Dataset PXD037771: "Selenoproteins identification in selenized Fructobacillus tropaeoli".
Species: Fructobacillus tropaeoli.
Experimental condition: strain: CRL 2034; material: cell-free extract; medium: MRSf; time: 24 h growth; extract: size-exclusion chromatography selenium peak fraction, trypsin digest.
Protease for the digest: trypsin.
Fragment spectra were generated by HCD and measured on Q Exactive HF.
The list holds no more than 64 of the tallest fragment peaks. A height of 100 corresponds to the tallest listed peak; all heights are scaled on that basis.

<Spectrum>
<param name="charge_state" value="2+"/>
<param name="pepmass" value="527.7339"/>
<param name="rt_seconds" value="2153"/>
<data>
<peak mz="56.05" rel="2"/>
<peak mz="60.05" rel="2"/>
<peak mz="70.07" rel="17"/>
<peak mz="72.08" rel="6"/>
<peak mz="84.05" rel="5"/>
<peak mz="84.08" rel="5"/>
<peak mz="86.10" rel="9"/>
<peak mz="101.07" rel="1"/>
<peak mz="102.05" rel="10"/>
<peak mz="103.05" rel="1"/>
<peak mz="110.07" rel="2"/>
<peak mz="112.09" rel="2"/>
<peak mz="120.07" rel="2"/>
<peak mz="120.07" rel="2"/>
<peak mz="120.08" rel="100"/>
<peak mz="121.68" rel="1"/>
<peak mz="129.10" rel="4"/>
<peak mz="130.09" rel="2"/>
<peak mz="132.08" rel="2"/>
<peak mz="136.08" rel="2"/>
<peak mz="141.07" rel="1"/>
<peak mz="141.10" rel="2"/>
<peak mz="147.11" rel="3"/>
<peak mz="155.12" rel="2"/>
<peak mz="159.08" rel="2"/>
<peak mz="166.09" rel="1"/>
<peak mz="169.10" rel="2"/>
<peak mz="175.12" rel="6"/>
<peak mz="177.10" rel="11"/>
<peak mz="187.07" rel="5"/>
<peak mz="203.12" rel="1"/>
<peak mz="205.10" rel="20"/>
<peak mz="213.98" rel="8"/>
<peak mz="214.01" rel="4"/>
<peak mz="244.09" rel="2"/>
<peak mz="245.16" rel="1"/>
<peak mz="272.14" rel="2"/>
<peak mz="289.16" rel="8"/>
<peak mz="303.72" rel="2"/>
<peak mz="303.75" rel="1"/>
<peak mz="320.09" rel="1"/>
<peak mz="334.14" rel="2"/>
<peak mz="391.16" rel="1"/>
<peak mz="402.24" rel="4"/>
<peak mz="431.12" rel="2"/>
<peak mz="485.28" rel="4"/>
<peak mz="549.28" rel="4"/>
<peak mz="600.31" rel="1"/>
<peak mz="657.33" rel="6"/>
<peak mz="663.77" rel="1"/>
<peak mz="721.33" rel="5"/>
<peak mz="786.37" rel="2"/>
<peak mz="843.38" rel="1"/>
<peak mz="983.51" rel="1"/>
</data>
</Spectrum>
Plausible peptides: {"FGEGDM(+15.99)INR": 0.99}
Modified residues: oxidation on M6
Theoretical neutral mass: 1053.4549 Da
Error: -1.6 ppm
Explained intensity: 72%
Cleavages seen: 7 of 8
Source protein: DNA-directed RNA polymerase subunit beta' (rpoC, A0A3F3H2A3)
Protein positions: 1015-1023
Observed mass: 1053.453 Da
Stretches of unproven order: F1-G2
Peak assignments: y1 = 175.12 | y2 = 289.16 | y3 = 402.24 | y4 = 549.28 | y6 = 721.33 | b2 = 205.10 | b3 = 334.14 | b4 = 391.16 | y2-17 = 272.14 | y4-64 = 485.28 | y5-64 = 600.31 | y6-64 = 657.33 | y7-64 = 786.37 | a2 = 177.10 | int(GE-28) = 159.08 | int(GE) = 187.07 | int(GEG) = 244.09 | int(GDM(+15.99)) = 320.09 | immonium E-18 = 84.05 | immonium L/I = 86.10 | immonium E = 102.05 | immonium R-17 = 112.09 | immonium F = 120.08